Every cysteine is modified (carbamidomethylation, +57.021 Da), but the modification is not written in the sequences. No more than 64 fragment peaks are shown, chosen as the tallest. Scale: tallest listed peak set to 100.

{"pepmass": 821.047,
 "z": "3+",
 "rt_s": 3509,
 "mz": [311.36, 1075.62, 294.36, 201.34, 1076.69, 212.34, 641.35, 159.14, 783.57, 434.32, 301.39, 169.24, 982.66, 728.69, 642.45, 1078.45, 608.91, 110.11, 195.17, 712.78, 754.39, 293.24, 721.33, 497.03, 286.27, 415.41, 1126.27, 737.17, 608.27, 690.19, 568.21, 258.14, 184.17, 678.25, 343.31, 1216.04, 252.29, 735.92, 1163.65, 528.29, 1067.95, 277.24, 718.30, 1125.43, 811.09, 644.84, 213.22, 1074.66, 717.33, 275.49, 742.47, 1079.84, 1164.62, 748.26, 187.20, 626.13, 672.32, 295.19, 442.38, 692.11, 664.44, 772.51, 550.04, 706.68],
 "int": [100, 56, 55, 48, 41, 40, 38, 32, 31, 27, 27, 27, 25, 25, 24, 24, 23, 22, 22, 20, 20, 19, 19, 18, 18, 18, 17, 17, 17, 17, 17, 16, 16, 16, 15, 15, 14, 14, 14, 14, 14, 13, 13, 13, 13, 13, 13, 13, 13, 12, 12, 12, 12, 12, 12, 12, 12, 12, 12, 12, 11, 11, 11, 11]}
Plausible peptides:
1. NPVWNETLQYHGITEEDMQR selected as M+1 (confidence 70%)
2. NPVWNETLQ[+0.9840]YHGITEEDMQR (confidence 15%)
3. something else (confidence 15%)
The 1 Da shift has two readings: isotope or deamidation.
Protein's organism: Mus musculus | Observed mass: 2460.119 Da (M+1 peak)
What each peak is (first sequence): imm(H) at 110.11, imm(W) at 159.14, a2 at 184.17, b2-17 at 195.17, b2 at 212.34, y4^2 at 275.49, y2-17 at 286.27, b3-18 at 293.24, b3 at 311.36, y3 at 434.32, y10^2 at 608.27, y5 at 678.25, y11^2 at 690.19, b11^2 at 692.11, y16^2 at 982.66, y17^2 at 1075.62, y9 at 1078.45, b18^2 at 1079.84, y18^2 at 1125.43

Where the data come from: The study covers Homo sapiens and Mus musculus. Proteins were cut into peptides with trypsin. Tandem mass spectra were obtained on Orbitrap Fusion Lumos by means of HCD fragmentation. MS2 resolution: low (0.5 m/z tolerance).